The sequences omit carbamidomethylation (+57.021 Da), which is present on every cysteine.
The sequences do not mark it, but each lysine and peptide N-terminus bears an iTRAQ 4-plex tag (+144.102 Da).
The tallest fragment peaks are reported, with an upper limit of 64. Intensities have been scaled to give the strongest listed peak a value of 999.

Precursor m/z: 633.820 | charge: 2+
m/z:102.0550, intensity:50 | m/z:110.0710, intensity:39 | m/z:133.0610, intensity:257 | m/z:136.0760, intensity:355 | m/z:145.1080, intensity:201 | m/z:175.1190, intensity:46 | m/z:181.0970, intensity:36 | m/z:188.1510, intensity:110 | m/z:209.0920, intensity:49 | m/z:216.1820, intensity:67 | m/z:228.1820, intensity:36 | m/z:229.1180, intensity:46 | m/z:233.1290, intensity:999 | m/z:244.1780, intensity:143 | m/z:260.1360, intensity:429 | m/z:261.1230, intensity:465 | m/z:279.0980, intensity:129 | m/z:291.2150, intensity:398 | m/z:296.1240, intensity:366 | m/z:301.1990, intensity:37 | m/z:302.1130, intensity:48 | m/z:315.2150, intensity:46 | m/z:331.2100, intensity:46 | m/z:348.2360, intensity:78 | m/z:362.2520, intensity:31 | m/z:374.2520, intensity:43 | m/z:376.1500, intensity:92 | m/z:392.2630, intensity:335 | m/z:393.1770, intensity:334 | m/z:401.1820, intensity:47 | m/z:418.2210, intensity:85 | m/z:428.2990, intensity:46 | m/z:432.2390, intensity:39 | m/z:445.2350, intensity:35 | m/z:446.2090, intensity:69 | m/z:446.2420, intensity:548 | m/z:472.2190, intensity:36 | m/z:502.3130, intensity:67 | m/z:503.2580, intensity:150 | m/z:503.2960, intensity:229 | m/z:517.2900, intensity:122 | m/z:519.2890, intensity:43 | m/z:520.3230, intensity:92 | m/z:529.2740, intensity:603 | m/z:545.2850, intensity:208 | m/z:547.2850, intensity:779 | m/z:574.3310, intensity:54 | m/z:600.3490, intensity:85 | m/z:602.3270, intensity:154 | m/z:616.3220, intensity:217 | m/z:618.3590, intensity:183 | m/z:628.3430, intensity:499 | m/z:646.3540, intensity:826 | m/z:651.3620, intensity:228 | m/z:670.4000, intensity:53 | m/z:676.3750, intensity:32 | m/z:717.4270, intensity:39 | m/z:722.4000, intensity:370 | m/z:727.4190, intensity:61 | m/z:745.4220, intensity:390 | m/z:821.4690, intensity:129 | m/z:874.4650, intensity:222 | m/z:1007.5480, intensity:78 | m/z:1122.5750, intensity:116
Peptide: VSDTVVEPYN - 0.99
Modifications: only the fixed ones
Monoisotopic mass: 1265.6261 Da
Share of listed intensity explained: 63%
Cleavages seen: 9 of 9
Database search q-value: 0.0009
Stretches of unproven order: none
Peak annotations:
- imm. E, 102.0550
- y1, 133.0610
- imm. Y, 136.0760
- cleaved tag, 145.1080
- a1, 216.1820
- int VE, 229.1180
- int PY-CO, 233.1290
- b1, 244.1780
- int PY, 261.1230
- y2-NH3, 279.0980
- y2, 296.1240
- b2, 331.2100
- y3-NH3, 376.1500
- y3, 393.1770
- b3, 446.2420
- a4, 519.2890
- b4-H2O, 529.2740
- b4, 547.2850
- a5, 618.3590
- b5-H2O, 628.3430
- b5, 646.3540
- a6, 717.4270
- b6, 745.4220
- b7, 874.4650

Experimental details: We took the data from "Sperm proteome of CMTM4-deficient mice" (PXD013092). Sampled organism(s): Mus musculus. The peptides result from digestion with trypsin. The instrument was Q Exactive.